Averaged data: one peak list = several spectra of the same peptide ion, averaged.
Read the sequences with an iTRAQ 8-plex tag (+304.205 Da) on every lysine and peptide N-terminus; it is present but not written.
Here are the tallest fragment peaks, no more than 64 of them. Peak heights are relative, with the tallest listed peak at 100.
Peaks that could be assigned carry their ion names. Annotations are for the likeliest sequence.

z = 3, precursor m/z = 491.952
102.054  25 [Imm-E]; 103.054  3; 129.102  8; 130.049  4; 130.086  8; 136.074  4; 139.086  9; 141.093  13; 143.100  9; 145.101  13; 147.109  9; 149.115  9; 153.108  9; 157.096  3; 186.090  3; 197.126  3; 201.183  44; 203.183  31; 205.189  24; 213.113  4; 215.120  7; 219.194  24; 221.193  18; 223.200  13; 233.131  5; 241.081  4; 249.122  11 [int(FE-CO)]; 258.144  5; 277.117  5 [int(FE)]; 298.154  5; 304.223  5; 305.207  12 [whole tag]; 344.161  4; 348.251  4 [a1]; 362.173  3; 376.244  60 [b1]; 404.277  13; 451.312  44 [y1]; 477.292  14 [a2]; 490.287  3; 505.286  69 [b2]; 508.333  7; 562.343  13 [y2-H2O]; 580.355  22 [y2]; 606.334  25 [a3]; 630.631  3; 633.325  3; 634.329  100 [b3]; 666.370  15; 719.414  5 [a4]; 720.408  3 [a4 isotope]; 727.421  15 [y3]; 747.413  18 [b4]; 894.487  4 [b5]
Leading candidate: AEEIFEK, very high, 99%
Modifications: only the fixed ones; Chemical formula: C53[13C]14H108N14[15N]2O20; Theoretical neutral mass: 1472.8336 Da; Share of listed intensity explained: 56%; Bonds covered: 6 of 6; Protein: Adenosylhomocysteinase 1 (SAHH1, O23255); Protein positions: 153-159; Order taken from the database: none

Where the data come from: The sample material stems from Arabidopsis thaliana. Which fragmentation method? HCD.